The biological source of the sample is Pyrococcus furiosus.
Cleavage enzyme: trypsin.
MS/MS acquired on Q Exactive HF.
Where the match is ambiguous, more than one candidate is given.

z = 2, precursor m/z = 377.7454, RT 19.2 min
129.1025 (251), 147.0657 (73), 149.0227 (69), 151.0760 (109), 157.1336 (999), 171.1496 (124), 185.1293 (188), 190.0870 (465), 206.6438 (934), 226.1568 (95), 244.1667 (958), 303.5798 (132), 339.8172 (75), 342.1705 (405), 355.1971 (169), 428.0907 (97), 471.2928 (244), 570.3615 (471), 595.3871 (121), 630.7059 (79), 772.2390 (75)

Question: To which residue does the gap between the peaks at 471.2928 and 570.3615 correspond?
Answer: The gap is 99.0687, which matches valine (V), residue mass 99.0684.

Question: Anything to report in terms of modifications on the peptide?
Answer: No reportable modification.

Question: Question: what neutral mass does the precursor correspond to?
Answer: The value is 753.476 Da, the product of (m/z − 1.00728) and 2.

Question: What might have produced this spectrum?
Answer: AIVVQPK [98%]

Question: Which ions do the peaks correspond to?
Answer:
y1-H2O+	129.1025
a2+	157.1336
b2+	185.1293
y2-H2O+	226.1568
y2+	244.1667
y3-NH3+	355.1971
y4+	471.2928
y5+	570.3615

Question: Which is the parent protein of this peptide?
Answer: Inosine-5'-monophosphate dehydrogenase related protein II (PF1953, Q8TZN4), residues 15 to 21.

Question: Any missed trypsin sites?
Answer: None present.

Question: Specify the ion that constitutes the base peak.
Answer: m/z 157.1336 is a2+: the first 2 residues (AI), charge 1+, minus CO.